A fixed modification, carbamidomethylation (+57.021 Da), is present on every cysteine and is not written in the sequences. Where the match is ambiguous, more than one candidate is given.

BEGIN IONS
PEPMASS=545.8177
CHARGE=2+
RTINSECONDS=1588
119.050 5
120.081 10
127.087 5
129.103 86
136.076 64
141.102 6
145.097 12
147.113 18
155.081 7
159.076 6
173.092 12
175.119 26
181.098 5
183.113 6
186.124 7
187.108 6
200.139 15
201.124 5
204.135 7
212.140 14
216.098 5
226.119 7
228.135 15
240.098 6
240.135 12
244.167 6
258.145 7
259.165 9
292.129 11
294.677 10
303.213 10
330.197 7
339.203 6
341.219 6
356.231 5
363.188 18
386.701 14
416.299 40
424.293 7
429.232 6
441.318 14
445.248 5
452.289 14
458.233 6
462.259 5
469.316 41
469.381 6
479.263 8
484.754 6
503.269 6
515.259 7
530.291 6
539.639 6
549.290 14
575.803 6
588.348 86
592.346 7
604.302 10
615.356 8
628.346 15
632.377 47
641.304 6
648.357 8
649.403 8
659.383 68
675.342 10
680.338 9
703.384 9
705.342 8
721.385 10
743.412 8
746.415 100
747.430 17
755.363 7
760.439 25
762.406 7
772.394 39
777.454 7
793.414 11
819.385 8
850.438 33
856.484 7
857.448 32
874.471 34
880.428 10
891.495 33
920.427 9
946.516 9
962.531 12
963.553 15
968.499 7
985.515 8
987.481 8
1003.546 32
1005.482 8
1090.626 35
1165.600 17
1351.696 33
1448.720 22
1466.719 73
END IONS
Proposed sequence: KAAVELGFQK (90%)
PTMs: none | Share of listed intensity explained: 17% | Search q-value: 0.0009 | Protein: NADH-cytochrome b5 reductase 1 (CBR1, Q59P03) | Location: 271-280 | Species: Candida albicans | Stretches of unproven order: A3-V4, G7-Q9
Explained peaks: y1-H2O (129.10), p (1090.63), y8-NH3 (874.47), y8 (891.50), y1 (147.11), b2 (200.14), y9 (962.53), imm(F) (120.08), y6 (721.39), y6-H2O (703.38), y4 (479.26), y5 (592.35), y2-NH3 (258.15), b2-NH3 (183.11)
Probable co-eluting peptide: KLNIYQQSAGDLKR, 3+, precursor 545.31. Ions: y1 (175.12), y2 (303.21), b3 (356.23), y3 (416.30), b4 (469.32), y5 (588.35), b5 (632.38), y6 (659.38), y7 (746.42), b6 (760.44), y10 (1165.60)

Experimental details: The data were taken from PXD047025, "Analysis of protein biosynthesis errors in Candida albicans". Organism of origin: Candida albicans. The study develops mass spectrometry and bioinformatics pipelines to detect low-level amino acid misincorporation across the Candida albicans proteome. It compares a wild-type strain with an engineered strain that misincorporates leucine at high levels at CUG codons. Each lysate was split into 8 gel fractions, and the fractions were reinjected using exclusion lists. Sample conditions: strain: T0; genotype: wild type; material: cells; medium: YPD; time: exponential phase (OD 1.0-1.5). Digestion: trypsin. The mass spectrometer was Q Exactive.